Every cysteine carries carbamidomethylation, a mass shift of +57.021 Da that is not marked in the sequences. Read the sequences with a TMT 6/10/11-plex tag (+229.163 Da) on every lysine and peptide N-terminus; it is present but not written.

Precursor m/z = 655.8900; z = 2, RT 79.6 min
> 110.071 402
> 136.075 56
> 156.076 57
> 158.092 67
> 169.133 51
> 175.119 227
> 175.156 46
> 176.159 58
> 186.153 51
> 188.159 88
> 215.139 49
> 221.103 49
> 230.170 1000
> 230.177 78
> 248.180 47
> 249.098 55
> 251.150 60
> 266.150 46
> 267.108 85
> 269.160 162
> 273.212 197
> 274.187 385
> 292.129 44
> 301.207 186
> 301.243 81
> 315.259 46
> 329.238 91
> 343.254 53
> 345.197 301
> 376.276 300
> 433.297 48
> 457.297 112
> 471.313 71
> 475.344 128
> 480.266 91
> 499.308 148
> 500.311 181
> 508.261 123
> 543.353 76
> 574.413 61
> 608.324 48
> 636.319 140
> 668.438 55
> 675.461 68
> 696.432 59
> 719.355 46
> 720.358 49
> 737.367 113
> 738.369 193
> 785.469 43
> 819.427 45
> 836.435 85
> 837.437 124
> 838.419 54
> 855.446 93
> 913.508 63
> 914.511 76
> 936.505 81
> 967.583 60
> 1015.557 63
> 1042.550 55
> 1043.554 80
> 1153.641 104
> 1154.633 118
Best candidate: DYQTVVK
Est. probability: 99%
Other candidates: none found
Monoisotopic mass: 1309.7647 Da
Mass error: +0.5 ppm
Intensity explained: 35%
Bond coverage: 6 of 6
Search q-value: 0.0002
From protein: Serine/threonine-protein phosphatase (PPP5C, A0A8D1XA88)
Taxon: Sus scrofa
Measured neutral mass: 1309.765 Da
Peak labels: 136.075 immonium Y, 230.170 intact tag, 345.197 b1+, 376.276 y1+, 475.344 y2+, 480.266 a2+, 508.261 b2+, 574.413 y3+, 608.324 a3+, 636.319 b3+, 675.461 y4+, 719.355 b4-H2O+, 737.367 b4+, 836.435 b5+

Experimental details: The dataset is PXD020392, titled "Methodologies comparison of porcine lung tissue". The biological material was derived from Sus scrofa domesticus. The study compares lung proteomes of control pigs and pigs that breathed hydrogen sulfide, using this as a test case for MS2, SPS-MS3 and real-time-search MS3 acquisition of TMT-labelled peptides. All conditions are pooled in one TMT 11-plex, so each run holds a mix of control and H2S samples and differs only in acquisition method. Conditions of this sample: material: lung tissue; tmt mix: control and hydrogen sulfide inhalation lung samples; fraction: fraction 4. Digestion: trypsin. The peptide ions were fragmented by HCD; the mass spectrometer was Orbitrap Fusion Lumos.